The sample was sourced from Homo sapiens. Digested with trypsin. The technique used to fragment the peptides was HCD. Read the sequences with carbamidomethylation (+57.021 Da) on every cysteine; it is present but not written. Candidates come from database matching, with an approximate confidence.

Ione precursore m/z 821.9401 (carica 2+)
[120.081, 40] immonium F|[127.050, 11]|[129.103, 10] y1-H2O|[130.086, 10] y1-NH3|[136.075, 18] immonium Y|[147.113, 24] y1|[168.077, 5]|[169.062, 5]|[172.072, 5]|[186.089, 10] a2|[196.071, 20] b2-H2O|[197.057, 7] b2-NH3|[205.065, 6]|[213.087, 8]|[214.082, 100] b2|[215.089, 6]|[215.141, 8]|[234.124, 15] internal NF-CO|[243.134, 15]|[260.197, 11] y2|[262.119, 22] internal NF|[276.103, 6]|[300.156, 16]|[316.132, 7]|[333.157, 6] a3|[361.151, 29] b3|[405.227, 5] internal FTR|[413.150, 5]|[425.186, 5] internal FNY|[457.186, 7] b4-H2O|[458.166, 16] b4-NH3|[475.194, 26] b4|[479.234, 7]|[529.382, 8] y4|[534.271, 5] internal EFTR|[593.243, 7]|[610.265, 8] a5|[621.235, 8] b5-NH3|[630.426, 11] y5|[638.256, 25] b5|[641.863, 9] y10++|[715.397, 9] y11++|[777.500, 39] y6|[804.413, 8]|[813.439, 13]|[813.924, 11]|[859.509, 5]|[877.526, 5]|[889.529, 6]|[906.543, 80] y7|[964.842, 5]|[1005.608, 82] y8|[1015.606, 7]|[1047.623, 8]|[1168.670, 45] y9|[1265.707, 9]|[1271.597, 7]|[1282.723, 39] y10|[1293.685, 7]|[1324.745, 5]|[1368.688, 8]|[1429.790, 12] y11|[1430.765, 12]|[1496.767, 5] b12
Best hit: (+42.01)-GNFNYVEFTRILK
Estimated confidence: 0.90
PTMs: acetylation on the N-terminus
Molecular formula: C77H115N19O21
Calculated monoisotopic mass: 1641.8515 Da
Matched intensity: 77%
Protein: Myosin regulatory light polypeptide 9 (MYL9, P24844)
Protein positions: 152-164
Species: Homo sapiens
Order not shown by the fragments: G1-N2, R10-I11